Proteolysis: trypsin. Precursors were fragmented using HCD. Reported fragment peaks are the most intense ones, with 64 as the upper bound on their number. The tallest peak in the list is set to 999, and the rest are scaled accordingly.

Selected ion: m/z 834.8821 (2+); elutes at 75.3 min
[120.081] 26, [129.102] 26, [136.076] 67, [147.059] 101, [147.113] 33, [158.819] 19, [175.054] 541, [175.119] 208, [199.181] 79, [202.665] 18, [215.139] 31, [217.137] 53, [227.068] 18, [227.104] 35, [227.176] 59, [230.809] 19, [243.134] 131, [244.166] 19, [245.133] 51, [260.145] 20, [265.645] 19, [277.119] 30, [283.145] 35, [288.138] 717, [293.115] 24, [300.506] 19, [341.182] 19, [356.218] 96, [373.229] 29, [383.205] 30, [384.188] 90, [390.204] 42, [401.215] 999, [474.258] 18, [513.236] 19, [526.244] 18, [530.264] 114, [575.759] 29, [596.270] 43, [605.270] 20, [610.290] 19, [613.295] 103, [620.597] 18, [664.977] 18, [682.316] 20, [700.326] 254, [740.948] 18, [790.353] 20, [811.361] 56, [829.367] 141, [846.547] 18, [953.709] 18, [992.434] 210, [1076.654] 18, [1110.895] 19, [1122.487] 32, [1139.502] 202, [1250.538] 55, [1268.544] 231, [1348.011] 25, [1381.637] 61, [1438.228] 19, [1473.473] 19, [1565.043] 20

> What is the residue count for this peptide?
13 residues in total.

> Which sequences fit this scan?
(+43.01)-MLIEFYESPDPER (99%)

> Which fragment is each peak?
120.081 -> imm F | 136.076 -> imm Y | 147.059 -> a(1) | 175.054 -> b(1) | 175.119 -> y(1) | 199.181 -> internal-LI-CO | 215.139 -> internal-IE-CO | 227.104 -> internal-PE | 227.176 -> internal-LI | 243.134 -> internal-IE | 260.145 -> a(2) | 277.119 -> internal-EF | 288.138 -> b(2) | 293.115 -> internal-YE | 356.218 -> internal-LIE | 373.229 -> a(3) | 383.205 -> y(3)-H2O | 384.188 -> y(3)-NH3 | 390.204 -> internal-IEF | 530.264 -> b(4) | 596.270 -> y(5)-NH3 | 613.295 -> y(5) | 682.316 -> y(6)-H2O | 700.326 -> y(6) | 811.361 -> y(7)-H2O | 829.367 -> y(7) | 992.434 -> y(8) | 1139.502 -> y(9) | 1250.538 -> b(10)-H2O | 1268.544 -> b(10) | 1381.637 -> y(11)

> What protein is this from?
1-acyl-sn-glycerol-3-phosphate acyltransferase epsilon (AGPAT5, Q9NUQ2), residues 291 to 303.